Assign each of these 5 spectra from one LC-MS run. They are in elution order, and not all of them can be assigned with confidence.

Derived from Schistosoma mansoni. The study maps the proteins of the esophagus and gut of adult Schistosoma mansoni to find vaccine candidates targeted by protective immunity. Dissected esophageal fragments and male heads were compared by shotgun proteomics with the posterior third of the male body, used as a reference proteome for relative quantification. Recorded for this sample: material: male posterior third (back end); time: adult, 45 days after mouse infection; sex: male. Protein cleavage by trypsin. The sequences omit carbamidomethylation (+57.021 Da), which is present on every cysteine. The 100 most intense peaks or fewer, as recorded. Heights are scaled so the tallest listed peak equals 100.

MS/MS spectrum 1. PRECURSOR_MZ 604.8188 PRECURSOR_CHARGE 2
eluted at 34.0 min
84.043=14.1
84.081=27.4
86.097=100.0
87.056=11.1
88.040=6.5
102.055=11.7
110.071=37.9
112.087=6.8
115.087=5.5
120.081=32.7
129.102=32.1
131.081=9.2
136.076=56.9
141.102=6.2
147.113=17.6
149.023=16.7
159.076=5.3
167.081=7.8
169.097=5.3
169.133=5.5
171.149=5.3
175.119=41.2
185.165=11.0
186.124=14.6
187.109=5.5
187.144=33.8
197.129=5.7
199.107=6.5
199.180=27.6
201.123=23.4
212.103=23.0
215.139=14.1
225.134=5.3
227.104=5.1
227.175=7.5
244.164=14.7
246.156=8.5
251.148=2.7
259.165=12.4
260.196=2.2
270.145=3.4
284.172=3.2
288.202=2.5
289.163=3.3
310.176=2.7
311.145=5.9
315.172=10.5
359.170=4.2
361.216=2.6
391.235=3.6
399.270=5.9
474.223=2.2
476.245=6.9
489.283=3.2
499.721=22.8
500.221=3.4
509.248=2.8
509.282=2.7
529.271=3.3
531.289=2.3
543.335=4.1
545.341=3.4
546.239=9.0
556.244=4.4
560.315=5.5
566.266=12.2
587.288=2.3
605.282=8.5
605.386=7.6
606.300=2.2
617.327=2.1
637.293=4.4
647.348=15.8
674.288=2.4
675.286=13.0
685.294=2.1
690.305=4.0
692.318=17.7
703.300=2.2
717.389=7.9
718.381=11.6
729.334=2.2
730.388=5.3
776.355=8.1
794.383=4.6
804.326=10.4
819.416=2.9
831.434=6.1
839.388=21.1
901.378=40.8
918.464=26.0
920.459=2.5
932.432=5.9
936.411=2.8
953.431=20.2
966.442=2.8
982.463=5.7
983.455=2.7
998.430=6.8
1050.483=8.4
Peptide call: LLSTM[Oxidation]SAQSVR
Conf.: 99%
Close rivals: none
Calculated monoisotopic mass: 1207.6231 Da; Cleavages seen: 7 of 10; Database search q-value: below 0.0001
Assigned peaks: Imm-L/I 86.097 | y1 175.119 | a2 199.180 | y9-CH4SO 918.464 | y6 647.348 | Imm-Q-NH3 84.043 | y6-H2O 2+ 315.172 | b2 227.175 | Imm-R-NH3 112.087 | y8-CH4SO 831.434 | y9 982.463 | y5 560.315 | y7-CH4SO 730.388 | y7 794.383 | y4 489.283 | y3 361.216
Apparently also in the isolation window: SAPNFSETEAR, 2+, precursor 604.78. Ions: b2 159.076 | y2 246.156 | y4 476.245 | y6 692.318 | y7 839.388 | y8 953.431 | y9 1050.483

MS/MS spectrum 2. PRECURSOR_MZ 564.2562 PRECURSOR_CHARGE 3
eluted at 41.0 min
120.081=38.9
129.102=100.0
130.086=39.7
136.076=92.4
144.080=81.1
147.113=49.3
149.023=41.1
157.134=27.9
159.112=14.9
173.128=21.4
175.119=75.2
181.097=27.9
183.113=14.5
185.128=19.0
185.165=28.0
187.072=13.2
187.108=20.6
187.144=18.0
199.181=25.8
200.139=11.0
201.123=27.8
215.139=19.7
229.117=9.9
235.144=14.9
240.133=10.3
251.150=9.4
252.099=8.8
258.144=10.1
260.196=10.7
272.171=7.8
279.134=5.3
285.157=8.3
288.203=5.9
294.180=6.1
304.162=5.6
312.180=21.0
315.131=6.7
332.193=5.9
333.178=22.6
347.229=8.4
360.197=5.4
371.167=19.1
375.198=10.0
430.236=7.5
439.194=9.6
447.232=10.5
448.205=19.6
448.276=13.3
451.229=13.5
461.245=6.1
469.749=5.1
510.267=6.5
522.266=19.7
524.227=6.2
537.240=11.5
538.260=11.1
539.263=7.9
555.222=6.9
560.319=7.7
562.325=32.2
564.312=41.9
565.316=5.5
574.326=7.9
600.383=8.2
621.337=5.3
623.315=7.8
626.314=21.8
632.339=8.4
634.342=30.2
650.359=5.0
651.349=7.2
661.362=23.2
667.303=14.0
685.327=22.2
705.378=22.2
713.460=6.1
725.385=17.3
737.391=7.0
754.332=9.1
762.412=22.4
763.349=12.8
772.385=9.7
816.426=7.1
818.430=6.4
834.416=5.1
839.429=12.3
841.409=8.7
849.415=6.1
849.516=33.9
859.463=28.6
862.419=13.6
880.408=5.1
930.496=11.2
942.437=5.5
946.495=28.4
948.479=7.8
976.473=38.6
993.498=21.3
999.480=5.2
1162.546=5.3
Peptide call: VDGQEYHVESVDGEK
Conf.: 99%
Close rivals: none
Calculated monoisotopic mass: 1689.7482 Da; Cleavages seen: 7 of 14; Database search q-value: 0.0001
Assigned peaks: y1-H2O 129.102 | Imm-Y 136.076 | y1 147.113 | y1-NH3 130.086 | y3 333.178 | a2 187.108 | y4 448.205 | y8 862.419 | y7 763.349 | y2-H2O 258.144 | y10 1162.546 | y9 999.480

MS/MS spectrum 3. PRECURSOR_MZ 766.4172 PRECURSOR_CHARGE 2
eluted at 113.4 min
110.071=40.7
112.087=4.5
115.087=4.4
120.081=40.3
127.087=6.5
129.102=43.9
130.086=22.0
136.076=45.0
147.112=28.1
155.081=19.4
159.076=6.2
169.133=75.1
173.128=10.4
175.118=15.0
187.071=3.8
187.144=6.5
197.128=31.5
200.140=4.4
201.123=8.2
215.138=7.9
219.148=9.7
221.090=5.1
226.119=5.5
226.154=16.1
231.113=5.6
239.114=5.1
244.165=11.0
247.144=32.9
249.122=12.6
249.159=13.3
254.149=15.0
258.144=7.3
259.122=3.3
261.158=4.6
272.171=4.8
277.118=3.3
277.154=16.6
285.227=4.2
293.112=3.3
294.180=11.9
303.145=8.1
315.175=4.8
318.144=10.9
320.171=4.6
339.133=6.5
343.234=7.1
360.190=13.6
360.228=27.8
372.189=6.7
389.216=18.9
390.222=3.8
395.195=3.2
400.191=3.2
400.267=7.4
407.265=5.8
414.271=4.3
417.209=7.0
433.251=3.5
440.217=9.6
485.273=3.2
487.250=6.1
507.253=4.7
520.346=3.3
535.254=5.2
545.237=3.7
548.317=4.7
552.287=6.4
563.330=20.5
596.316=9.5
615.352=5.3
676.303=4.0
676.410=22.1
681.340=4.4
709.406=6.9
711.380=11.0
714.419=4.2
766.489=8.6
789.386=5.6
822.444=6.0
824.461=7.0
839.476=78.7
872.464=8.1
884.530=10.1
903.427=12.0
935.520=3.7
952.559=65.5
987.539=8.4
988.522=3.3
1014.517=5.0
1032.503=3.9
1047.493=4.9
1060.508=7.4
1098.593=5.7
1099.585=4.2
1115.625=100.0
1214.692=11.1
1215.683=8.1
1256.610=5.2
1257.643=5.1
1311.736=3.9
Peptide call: YGPVYLYLYRPK
Conf.: 99%
Close rivals: none
Calculated monoisotopic mass: 1530.8235 Da; Cleavages seen: 10 of 11; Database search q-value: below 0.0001
Assigned peaks: y8 1115.625 | y6 839.476 | y7 952.559 | Imm-Y 136.076 | y1-H2O 129.102 | y1 147.112 | y5 676.410 | y1-NH3 130.086 | y4 563.330 | a4 389.216 | y2-H2O 226.154 | int GPV 254.149 | int PVY 360.190 | y9 1214.692 | y2 244.165 | b3 318.144 | int YLY 440.217 | int YLYR 596.316 | y3 400.267 | b4 417.209 | y6-NH3 822.444 | y8-NH3 1098.593 | b2 221.090 | Imm-R-NH3 112.087 | y10 1311.736 | a4 isotope 390.222 | y7-NH3 935.520

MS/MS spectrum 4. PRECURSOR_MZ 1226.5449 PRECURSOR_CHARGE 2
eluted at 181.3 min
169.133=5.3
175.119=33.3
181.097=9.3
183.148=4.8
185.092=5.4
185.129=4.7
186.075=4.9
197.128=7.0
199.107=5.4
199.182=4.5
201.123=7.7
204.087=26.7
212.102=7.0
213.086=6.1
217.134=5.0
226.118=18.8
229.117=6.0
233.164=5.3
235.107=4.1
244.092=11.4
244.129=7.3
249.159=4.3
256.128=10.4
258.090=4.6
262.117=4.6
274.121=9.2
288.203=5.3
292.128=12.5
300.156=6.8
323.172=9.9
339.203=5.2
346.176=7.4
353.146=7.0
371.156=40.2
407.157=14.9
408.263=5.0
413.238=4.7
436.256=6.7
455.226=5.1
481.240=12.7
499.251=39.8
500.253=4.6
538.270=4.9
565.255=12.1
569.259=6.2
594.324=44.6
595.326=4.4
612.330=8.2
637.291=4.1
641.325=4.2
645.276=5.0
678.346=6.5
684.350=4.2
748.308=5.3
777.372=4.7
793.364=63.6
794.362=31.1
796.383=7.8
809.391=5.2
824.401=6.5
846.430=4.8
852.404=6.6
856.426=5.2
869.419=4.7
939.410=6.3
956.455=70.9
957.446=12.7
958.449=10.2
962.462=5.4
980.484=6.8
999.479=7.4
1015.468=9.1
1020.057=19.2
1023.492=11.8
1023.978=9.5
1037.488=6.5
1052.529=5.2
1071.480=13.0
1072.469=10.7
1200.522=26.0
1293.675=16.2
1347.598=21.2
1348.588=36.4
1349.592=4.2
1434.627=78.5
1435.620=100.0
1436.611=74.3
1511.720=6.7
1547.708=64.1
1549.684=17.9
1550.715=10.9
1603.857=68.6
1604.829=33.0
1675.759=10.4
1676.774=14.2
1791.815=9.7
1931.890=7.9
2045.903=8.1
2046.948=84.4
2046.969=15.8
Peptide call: YQDPGTDKISFEDFMLCMVR
Conf.: 90%
Close rivals: none
Calculated monoisotopic mass: 2451.0909 Da; Cleavages seen: 12 of 19; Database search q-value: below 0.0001
Assigned peaks: y11 isotope 1435.620 | y11 1434.627 | y11 2nd isotope 1436.611 | y7 956.455 | y12 1547.708 | int DPGT 371.156 | int PGTDK 499.251 | y1 175.119 | y9 1200.522 | y10 1347.598 | b3 407.157 | y8 1071.480 | b2 292.128 | y4 565.255 | y17 2+ 1023.492 | y18-NH3 2+ 1072.469 | int PGT 256.128 | b2-H2O 274.121 | y16-NH3 1931.890 | y5 678.346 | y7-NH3 939.410 | y6 809.391 | int PGTDK isotope 500.253

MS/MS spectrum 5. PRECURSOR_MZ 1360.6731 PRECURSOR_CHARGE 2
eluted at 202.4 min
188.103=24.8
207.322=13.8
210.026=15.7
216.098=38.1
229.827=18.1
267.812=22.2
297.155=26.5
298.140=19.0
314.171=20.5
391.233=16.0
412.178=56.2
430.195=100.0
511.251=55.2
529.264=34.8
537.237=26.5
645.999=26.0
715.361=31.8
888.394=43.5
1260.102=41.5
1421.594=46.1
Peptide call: NTVDVVSVNDPFIDLEYM[Oxidation]VYMIK
Conf.: 55%
Close rivals: none
Assigned peaks: b4 430.195 | b4-H2O 412.178 | b5-H2O 511.251 | b2 216.098 | b5 529.264 | b7 715.361 | b3-H2O 297.155 | a2 188.103 | int VDV 314.171 | b3-NH3 298.140 | y3 391.233